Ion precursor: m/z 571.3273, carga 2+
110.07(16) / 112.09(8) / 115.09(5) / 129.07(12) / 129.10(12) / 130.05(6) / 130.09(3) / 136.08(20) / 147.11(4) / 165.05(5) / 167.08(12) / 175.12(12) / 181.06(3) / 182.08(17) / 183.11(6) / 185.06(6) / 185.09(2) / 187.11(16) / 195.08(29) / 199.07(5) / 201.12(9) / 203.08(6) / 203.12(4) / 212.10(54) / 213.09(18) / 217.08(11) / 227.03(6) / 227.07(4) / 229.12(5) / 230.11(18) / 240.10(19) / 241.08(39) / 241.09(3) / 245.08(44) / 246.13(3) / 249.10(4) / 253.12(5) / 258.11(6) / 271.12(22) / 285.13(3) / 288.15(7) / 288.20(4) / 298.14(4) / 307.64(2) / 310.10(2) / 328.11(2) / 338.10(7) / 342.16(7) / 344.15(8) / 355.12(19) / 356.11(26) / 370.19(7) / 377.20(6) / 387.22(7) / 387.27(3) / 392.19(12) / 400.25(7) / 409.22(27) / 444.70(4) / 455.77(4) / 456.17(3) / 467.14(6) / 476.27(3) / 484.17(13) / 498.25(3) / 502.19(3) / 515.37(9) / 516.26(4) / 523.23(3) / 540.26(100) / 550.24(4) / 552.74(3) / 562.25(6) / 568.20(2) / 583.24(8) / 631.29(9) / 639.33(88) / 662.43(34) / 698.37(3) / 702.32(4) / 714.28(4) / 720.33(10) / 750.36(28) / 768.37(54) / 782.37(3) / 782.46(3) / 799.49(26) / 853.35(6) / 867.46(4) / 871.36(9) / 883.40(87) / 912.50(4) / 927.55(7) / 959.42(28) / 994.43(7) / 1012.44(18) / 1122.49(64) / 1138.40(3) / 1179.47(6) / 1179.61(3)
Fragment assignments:
immonium H: 110.07
immonium R-NH3: 112.09
y1: 175.12
a2: 187.11
y2: 288.20
y3: 387.27
y6 2+: 400.25
y7-NH3 2+: 455.77
y4: 515.37
y5: 662.43
y6-NH3: 782.46
y6: 799.49
y7: 927.55
Interpretation: DVQHFKVLR
P(correct): 0.90
Also possible: none
PTMs: none; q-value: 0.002; Protein: Growth factor receptor-bound protein 2 (GRB2, P62993); Position in protein: 104-112; Neutral mass: 1140.640 Da; Residues the ladder does not order: D1-V2
Likely interfering peptide: QEDEVMRAY, charge 2, m/z 570.75; its peaks: y1 182.08, y2 253.12, b2 258.11, y3 409.22, y4 540.26, y5 639.33, y6 768.37, y7 883.40, b8 959.42, y8 1012.44

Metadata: The sample was prepared from Homo sapiens. The sample: material: lung tumor tissue; clinical group: non-small cell lung carcinoma; extract: MHC class I immunoprecipitation (W6/32), eluted peptides. The analysis was done without digesting the sample with a protease. The experiment used orbitrap as its mass spectrometer.